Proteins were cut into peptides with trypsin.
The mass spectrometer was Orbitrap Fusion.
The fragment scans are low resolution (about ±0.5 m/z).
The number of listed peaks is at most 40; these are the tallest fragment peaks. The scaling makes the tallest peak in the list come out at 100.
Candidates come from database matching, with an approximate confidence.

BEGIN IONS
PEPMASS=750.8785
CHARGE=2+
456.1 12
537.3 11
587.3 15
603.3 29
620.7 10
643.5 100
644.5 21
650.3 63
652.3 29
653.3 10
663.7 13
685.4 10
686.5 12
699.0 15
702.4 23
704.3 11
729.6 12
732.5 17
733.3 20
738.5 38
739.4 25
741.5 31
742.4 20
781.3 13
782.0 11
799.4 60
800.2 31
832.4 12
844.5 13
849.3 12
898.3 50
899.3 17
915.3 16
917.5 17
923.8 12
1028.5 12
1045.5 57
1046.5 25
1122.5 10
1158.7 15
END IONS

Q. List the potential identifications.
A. VNELFVFDNFTR
Probability correct: 99%
Next best: none close

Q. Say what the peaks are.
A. y4 at 537.3, b5 at 603.3, y5 at 652.3, y5 M+1 at 653.3, b6-NH3 at 685.4, b6 at 702.4, precursor-H2O++ at 741.5, y6 at 799.4, y6 M+1 at 800.2, b7-NH3 at 832.4, b7 at 849.3, y7 at 898.3, y7 M+1 at 899.3, y8 at 1045.5, y8 M+1 at 1046.5, y9 at 1158.7